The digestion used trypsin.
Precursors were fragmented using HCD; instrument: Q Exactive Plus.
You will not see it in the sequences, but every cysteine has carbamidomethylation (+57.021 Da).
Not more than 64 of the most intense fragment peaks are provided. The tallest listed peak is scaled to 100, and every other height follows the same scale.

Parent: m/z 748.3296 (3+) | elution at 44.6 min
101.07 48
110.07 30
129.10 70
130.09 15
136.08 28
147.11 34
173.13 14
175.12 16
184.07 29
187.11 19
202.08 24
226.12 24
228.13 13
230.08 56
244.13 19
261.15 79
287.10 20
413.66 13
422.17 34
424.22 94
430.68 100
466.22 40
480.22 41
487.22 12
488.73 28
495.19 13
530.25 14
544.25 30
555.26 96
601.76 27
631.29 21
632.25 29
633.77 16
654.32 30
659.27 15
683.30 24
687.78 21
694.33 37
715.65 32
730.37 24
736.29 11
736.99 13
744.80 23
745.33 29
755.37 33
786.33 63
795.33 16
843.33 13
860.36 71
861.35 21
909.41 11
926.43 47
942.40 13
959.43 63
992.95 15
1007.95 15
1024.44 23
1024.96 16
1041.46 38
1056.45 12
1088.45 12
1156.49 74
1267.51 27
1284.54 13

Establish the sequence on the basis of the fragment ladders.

Precursor m/z = 748.3296, charge = 3+, neutral mass = 2241.967 Da.

From a start of water plus a proton (19.018), the y ions read from the C-terminal end:
y1 147.11: +128.09 = K
y2 261.15: +114.04 = N
y3 424.22: +163.07 = Y
y4 555.26: +131.04 = M
y5 654.32: +99.06 = V
y6 755.37: +101.05 = T
y8 926.43: +171.06 = possibly G + N
y9 1041.46: +115.03 = D
y10 1156.49: +115.03 = D
y11 1284.54: +128.05 = Q
Gap from the last y ion to MH+: 958.43 = a gap, not read here

The b series goes from the N-terminus, and its starting value is a proton (1.007):
b2 230.08: +229.07 = possibly D + N
b3 287.10: +57.02 = G
b5 495.19: +208.09 = possibly A + H
b6 632.25: +137.06 = H
b7 745.33: +113.08 = L/I
b8 860.36: +115.03 = D
b9 959.43: +99.07 = V

From these steps alone: [gap 229.07]G[gap 208.09]HLDVQDD[gap 171.06]TVMYNK. Read L as L or I.

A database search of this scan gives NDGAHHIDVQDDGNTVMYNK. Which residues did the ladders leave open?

The gap of 229.07 is ND, calculated 229.070.
The gap of 208.09 is AH, calculated 208.096.
The gap of 171.06 is GN, calculated 171.064.
Peptide mass: 2241.971 Da (calculated).

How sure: 0.99
Fragment matches:
  101.07 immonium Q
  110.07 immonium H
  129.10 y1-H2O
  130.09 y1-NH3
  136.08 immonium Y
  147.11 y1
  202.08 a2
  228.13 internal-VQ
  230.08 b2
  244.13 y2-NH3
  261.15 y2
  287.10 b3
  422.17 b8-NH3^2+
  424.22 y3
  430.68 b8^2+
  480.22 b9^2+
  495.19 b5
  544.25 b10^2+
  555.26 y4
  601.76 b11^2+
  632.25 b6
  633.77 y11-H2O^2+
  654.32 y5
  659.27 b12^2+
  683.30 y12-H2O^2+
  687.78 b13^2+
  736.29 b14-NH3^2+
  744.80 b14^2+
  745.33 b7
  755.37 y6
  786.33 b15-H2O^2+
  795.33 b15^2+
  843.33 b8-NH3
  860.36 b8
  909.41 y8-NH3
  926.43 y8
  942.40 b9-NH3
  959.43 b9
  1024.44 y9-NH3
  1041.46 y9
  1056.45 y19-NH3^2+
  1156.49 y10
  1267.51 y11-NH3
  1284.54 y11